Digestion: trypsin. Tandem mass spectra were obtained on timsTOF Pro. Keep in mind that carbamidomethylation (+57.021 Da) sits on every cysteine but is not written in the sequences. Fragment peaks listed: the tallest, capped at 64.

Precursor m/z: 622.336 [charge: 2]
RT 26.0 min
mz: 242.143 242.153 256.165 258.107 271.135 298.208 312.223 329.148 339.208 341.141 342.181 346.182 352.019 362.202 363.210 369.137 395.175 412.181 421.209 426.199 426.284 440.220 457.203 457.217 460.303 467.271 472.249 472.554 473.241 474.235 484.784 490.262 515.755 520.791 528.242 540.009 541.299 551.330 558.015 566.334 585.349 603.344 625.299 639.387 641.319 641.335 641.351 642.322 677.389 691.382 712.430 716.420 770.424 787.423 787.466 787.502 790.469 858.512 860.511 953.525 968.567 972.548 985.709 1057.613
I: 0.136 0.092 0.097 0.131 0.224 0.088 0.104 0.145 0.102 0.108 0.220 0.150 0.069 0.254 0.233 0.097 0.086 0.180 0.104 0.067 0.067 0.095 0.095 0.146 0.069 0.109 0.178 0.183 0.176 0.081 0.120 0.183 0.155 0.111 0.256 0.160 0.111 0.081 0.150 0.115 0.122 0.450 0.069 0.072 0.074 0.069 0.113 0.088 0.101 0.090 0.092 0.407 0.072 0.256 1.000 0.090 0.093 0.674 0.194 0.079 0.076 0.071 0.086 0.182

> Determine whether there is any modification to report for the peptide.
None.

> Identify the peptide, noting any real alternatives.
DAAQAALLQSQK
Confidence: 99%

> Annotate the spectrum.
256.165 internal AAL
258.107 b3
362.202 y3
369.137 b4-NH3
457.203 b5
472.249 y4-H2O
473.241 y4-NH3
484.784 y9-H2O++
490.262 y4
520.791 y10-NH3++
528.242 b6
603.344 y5
641.319 b7
716.420 y6
787.466 y7
858.512 y8
1057.613 y10

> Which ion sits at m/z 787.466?
For m/z 787.466, the assignment is y7: the last 7 residues (ALLQSQK), charge 1+.

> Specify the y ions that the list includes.
y3, y4, y5, y6, y7, y8 and y10.

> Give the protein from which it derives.
histidine kinase (CCNA_02967, A0A0H3CBZ2), residues 422 to 433.